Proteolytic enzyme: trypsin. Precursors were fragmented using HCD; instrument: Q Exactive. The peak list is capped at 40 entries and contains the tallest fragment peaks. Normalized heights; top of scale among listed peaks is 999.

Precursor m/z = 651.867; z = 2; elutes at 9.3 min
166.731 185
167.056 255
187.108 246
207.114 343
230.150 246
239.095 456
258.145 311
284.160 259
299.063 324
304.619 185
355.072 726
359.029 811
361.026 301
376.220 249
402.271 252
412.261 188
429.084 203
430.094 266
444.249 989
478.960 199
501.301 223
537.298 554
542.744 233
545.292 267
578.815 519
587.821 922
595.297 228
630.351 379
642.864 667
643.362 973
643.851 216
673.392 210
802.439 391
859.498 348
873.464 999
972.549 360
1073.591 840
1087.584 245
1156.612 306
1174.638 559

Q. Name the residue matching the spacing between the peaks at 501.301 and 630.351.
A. The interval measures 129.050 and matches glutamate (E), residue mass 129.043.

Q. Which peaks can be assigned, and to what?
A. b_2 = 230.150 | y_2-H2O = 258.145 | b_4-H2O = 412.261 | y_4 = 444.249 | b_5 = 501.301 | y_10 2+ = 537.298 | y_5 = 545.292 | b_11 2+ = 578.815 | y_11 2+ = 587.821 | b_6 = 630.351 | precursor-H2O 2+ = 642.864 | precursor-NH3 2+ = 643.362 | y_6 = 673.392 | y_7 = 802.439 | b_8 = 859.498 | y_8 = 873.464 | y_9 = 972.549 | y_10 = 1073.591 | b_11 = 1156.612 | y_11 = 1174.638

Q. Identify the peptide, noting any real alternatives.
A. KTTVAEKTPAEK, almost certain, 99%

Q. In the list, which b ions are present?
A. b2, b5, b6, b8 and b11.

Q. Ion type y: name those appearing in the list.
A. y4, y5, y6, y7, y8, y9, y10 and y11.

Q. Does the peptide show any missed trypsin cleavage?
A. 2 altogether: after K1 and K7.